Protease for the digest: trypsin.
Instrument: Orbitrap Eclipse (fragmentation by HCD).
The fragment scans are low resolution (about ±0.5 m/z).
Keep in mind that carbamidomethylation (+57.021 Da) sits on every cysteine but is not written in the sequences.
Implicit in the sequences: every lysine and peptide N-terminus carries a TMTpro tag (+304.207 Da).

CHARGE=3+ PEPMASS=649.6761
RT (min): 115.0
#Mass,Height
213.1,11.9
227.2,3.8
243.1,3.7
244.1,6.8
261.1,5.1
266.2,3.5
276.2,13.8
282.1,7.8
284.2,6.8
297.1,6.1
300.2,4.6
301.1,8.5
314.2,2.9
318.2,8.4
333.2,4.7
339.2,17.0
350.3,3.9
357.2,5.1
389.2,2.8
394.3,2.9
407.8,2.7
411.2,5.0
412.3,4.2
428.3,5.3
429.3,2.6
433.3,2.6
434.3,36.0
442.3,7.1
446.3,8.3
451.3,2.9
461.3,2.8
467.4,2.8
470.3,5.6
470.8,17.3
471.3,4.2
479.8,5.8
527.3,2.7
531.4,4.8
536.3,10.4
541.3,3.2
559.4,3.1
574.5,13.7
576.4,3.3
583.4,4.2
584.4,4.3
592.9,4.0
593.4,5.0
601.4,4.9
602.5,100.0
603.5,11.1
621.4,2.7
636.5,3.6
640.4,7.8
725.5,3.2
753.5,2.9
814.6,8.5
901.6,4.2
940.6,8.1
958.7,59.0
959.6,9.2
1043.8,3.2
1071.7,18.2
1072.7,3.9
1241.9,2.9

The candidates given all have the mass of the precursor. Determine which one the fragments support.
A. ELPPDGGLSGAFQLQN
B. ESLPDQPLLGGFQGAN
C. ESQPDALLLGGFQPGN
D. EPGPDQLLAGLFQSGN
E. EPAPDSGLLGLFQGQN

Answer: E
Totals of matched b and y ions: 2 for A, 6 for B, 1 for C, 2 for D and 12 for E.

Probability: 99%
Identified fragments: b(3) 602.5 | b(7) 958.7 | b(1) 434.3 | b(8) 1071.7 | a(3) 574.5 | b(3) 13C 603.5 | b(8)++ 536.3 | b(7) 13C 959.6 | y(3)-NH3 301.1 | b(5) 814.6 | y(3) 318.2 | y(4) 446.3 | b(7)-H2O 940.6 | y(4)-H2O 428.3 | y(2) 261.1 | y(5) 593.4 | b(2) 531.4 | y(3)-H2O 300.2 | b(6) 901.6 | b(9)++ 592.9 | b(8) 13C 1072.7 | y(5)-NH3 576.4 | b(10) 1241.9 | b(10)++ 621.4